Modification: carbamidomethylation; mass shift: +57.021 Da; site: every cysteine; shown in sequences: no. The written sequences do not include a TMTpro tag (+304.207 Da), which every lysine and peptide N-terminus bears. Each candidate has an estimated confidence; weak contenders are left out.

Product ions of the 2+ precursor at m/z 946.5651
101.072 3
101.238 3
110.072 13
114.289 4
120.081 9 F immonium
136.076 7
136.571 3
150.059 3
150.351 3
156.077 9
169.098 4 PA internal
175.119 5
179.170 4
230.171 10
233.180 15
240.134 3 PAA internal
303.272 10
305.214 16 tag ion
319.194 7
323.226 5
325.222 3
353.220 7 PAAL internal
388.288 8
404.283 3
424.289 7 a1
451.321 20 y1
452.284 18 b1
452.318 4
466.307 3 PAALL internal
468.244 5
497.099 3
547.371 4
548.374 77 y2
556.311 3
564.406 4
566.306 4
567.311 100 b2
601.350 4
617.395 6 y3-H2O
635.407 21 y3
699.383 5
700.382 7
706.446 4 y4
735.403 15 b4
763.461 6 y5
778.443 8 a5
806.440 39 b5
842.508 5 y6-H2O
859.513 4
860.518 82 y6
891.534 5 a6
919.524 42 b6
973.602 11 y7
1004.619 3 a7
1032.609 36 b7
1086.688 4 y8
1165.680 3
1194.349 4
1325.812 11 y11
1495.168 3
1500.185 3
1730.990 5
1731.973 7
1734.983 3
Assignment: FDPAALLPGASPK (0.99)
Modified residues: only the fixed ones | Elemental formula: C76[13C]14H144N16[15N]4O23 | Calculated mass: 1891.1064 Da | Precursor mass error: +4.9 ppm | Share of listed intensity explained: 74% | Bond coverage: 11 of 12 | Cleavage: one end was not made by the enzyme | Residues the ladder does not order: P3-A4

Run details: The analysed material came from Homo sapiens. Sample details: material: cells; health: childhood B cell precursor acute lymphoblastic leukemia; extract: soluble protein after heat treatment; fraction: 55. Proteins were cut into peptides with trypsin. Peptides were fragmented with HCD and the spectra were recorded on Q Exactive HF.